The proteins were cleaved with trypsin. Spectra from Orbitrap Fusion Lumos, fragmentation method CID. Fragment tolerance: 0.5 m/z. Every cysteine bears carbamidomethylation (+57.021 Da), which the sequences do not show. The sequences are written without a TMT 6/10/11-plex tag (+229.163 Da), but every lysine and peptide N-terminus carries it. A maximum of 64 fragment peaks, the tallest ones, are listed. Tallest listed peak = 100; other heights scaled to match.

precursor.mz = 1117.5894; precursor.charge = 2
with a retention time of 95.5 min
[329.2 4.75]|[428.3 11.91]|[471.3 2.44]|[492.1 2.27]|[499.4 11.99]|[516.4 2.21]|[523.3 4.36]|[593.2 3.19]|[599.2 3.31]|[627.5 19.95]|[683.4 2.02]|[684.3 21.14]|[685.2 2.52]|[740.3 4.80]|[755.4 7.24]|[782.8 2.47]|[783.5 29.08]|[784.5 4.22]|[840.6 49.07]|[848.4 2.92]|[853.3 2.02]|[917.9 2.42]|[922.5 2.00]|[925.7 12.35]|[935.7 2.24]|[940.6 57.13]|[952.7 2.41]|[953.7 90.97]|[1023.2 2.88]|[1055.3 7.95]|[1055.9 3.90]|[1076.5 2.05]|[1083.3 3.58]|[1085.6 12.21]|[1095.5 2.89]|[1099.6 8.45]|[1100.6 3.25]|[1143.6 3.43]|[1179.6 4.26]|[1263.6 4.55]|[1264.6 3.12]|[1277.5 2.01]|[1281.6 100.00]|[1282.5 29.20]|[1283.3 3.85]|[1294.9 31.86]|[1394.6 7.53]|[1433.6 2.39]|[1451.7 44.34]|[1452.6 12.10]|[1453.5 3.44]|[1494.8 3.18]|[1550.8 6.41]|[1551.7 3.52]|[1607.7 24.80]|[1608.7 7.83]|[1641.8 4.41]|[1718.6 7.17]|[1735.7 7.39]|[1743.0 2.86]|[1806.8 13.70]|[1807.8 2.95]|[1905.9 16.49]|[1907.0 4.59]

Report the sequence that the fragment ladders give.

The precursor sits at m/z 1117.5894 with charge 2+, so the neutral mass is 2233.164 Da.

y series | from C-terminus | start H2O + H+ (19.018):
y? 492.1: +473.1 = a gap of unknown composition
y? 593.2: +101.1 = T
y? 740.3: +147.1 = F
y? 853.3: +113.0 = L/I
y? 940.6: +87.3 = S
y? 1055.3: +114.7 = D
y? 1281.6: +226.3 = a gap consistent with E + P, or L/I + L/I
y? 1394.6: +113.0 = L/I
y? 1451.7: +57.1 = G
y? 1550.8: +99.1 = V
y? 1607.7: +56.9 = G
y? 1735.7: +128.0 = Q
y? 1806.8: +71.1 = A
y? 1905.9: +99.1 = V
Final y -> MH+: 328.3 = V with the terminal +229.16

b ions, from the N-terminus, starting at a proton (1.007):
b1 329.2: +328.2 = V with the terminal +229.16
b2 428.3: +99.1 = V
b3 499.4: +71.1 = A
b4 627.5: +128.1 = Q
b5 684.3: +56.8 = G
b6 783.5: +99.2 = V
b7 840.6: +57.1 = G
b? 1179.6: +339.0 = a gap of unknown composition
b? 1294.9: +115.3 = D
b? 1494.8: +199.9 = a gap consistent with A + E, or L/I + S, or T + V
b? 1641.8: +147.0 = F
b? 1743.0: +101.2 = T
The whole peptide (MH+ - H2O) lies 473.2 above the last b ion, matching a gap of unknown composition

So far the sequence reads VVAQGVGL[226.3 Da]DSLFT[473.1 Da], with masses in place of the unread parts. Read L as L or I.

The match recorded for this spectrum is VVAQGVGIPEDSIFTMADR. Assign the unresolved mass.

- PE: calculated 226.095, observed 226.3
- MADR: calculated 473.206, observed 473.1
The whole peptide comes to 2233.162 Da, against 2233.164 measured.

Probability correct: 99%
Ion assignments: b1+ = 329.2, b2+ = 428.3, a3+ = 471.3, y4+ = 492.1, b3+ = 499.4, y5+ = 593.2, a4+ = 599.2, b4+ = 627.5, b5+ = 684.3, b5+ iso1 = 685.2, y6+ = 740.3, a6+ = 755.4, b6+ = 783.5, b6+ iso1 = 784.5, b7+ = 840.6, y7+ = 853.3, y8-H2O+ = 922.5, a8+ = 925.7, b8-H2O+ = 935.7, y8+ = 940.6, b8+ or y18++ = 953.7, y9+ = 1055.3, b10+ = 1179.6, y11-H2O+ = 1263.6, b11-NH3+ = 1277.5, y11+ = 1281.6, y11+ iso1 = 1282.5, b11+ = 1294.9, y12+ = 1394.6, y13-H2O+ = 1433.6, y13+ = 1451.7, y13+ iso1 = 1452.6, b13+ = 1494.8, y14+ = 1550.8, y14+ iso1 = 1551.7, y15+ = 1607.7, y15+ iso1 = 1608.7, b14+ = 1641.8, y16-NH3+ = 1718.6, y16+ = 1735.7, b15+ = 1743.0, y17+ = 1806.8, y17+ iso1 = 1807.8, y18+ = 1905.9, y18+ iso1 = 1907.0